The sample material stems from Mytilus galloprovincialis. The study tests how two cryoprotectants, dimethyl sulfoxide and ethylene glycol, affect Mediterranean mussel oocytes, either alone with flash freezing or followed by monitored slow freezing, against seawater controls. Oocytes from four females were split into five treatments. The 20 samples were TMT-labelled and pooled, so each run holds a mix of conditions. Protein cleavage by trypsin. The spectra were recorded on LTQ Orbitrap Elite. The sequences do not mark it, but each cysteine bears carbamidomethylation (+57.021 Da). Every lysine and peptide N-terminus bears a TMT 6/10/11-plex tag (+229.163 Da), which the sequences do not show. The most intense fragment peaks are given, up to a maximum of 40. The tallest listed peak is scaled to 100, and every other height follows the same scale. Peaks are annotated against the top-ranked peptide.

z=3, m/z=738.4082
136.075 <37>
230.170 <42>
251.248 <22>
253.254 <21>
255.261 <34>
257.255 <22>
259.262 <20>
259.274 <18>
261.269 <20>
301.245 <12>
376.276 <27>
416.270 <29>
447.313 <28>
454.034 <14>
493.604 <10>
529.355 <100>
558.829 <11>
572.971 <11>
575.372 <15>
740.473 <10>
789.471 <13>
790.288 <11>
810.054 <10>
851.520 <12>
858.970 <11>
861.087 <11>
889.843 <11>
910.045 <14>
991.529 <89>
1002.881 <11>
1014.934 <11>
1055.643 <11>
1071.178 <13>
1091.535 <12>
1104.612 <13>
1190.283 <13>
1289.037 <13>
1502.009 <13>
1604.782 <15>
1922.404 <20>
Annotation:
y1 +K 376.276
y2 +A 447.313
y3 +Q 575.372
y5 +LY 851.520
b2 +VS 416.270
b3 +L 529.355
b5 +PY 789.471
b7 +SD 991.529
b8 +I 1104.612
a1 301.245
imm(Y) 136.075
cleaved tag 230.170
Interpretation: VSLPYSDIEELYQAK (almost certain)
Monoisotopic mass: 2212.2033 Da; Explained intensity: 50%; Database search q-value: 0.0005; Species: Mytilus galloprovincialis; Measured neutral mass: 2212.203 Da; Order not fixed by the main ion series: V1-S2, P4-Y5, S6-D7, L11-Y12